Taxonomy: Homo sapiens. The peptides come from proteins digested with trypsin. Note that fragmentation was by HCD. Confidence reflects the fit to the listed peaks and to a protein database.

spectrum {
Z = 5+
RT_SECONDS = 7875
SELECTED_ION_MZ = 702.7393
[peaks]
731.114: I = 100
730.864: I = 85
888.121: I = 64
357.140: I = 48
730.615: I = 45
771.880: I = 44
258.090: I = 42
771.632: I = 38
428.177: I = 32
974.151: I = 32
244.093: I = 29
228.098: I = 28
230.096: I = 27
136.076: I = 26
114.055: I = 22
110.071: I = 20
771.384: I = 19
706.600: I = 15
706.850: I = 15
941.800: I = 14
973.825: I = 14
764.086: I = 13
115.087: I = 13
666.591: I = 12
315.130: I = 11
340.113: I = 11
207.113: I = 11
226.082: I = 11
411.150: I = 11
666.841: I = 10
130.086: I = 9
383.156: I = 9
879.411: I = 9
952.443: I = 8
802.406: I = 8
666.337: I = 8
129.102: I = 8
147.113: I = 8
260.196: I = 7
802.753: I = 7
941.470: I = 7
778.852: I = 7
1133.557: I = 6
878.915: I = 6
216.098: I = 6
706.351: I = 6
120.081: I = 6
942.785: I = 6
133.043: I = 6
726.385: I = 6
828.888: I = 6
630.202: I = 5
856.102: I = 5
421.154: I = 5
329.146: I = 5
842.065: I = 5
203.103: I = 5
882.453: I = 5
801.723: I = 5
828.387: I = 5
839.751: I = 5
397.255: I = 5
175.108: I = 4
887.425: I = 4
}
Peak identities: 147.113 y1 | 260.196 y2 | 397.255 y3 | 726.385 y19³⁺ | 764.086 y20³⁺ | 888.121 y23³⁺ | 941.470 y24³⁺ | 973.825 y25³⁺ | 114.055 b1 | 228.098 b2 | 357.140 b3 | 428.177 b4 | 129.102 y1-H2O | 130.086 y1-NH3 | 340.113 b3-NH3 | 411.150 b4-NH3 | 329.146 a3 | 315.130 internal-NEA | 421.154 internal-YPC[Carbamidomethyl] | 630.202 internal-PC[Carbamidomethyl]PC[Carbamidomethyl]D | 110.071 imm. H | 133.043 imm. C(cam) | 136.076 imm. Y | 941.800 y24³⁺ M+1 | 974.151 y25³⁺ M+1
Proposed sequence: [Acetyl]-ANEAYPC[Carbamidomethyl]PC[Carbamidomethyl]DIGHRLEYGGLGREVQVEHIK
Confidence: 0.90
Modifications: acetylation on the N-terminus, carbamidomethylation on C7 and carbamidomethylation on C9
Error: -0.4 ppm
Intensity explained: 39%
Protein: Carboxymethylenebutenolidase homolog (CMBL, Q96DG6)
Position in protein: 2-31
Precursor neutral mass: 3508.660 Da
Residues whose order the peaks leave open: P8-D10, G12-E27